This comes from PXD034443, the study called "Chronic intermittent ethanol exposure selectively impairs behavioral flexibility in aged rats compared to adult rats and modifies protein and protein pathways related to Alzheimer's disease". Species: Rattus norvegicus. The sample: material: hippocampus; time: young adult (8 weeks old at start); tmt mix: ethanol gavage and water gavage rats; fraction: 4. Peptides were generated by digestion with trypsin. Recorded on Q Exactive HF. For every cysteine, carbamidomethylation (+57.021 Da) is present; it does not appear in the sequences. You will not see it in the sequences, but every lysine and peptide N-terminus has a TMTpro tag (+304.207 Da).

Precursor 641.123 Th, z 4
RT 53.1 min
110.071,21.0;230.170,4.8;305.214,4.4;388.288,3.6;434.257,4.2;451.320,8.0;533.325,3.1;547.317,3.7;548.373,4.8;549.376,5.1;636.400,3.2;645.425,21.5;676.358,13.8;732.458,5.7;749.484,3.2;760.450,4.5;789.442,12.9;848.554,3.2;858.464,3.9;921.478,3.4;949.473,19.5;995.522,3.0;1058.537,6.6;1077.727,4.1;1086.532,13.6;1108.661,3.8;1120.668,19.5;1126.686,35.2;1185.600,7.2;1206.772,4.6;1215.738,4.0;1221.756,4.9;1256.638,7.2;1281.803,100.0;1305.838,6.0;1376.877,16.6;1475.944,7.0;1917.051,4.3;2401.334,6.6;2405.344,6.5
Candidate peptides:
* NQELCHVAVEKPPK (99%)
Modified residues: only the fixed ones; Theoretical neutral mass: 2560.4617 Da; Matched intensity: 47%; Bonds covered: 12 of 13; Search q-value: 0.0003; Neutral mass: 2560.463 Da; Residues the ladder does not order: N1-Q2
Fragment assignments: 645.43: y3; 110.07: immonium H; 949.47: b5; 1376.88: y7; 676.36: b3; 1086.53: b6; 789.44: b4; 451.32: y1; 1185.60: b7; 1256.64: b8; 1475.94: y8; 1058.54: a6; 1305.84: y6; 732.46: int AVEK; 548.37: y2; 1206.77: y5; 305.21: cleaved tag; 1917.05: b11; 1077.73: y4; 547.32: b2; 921.48: a5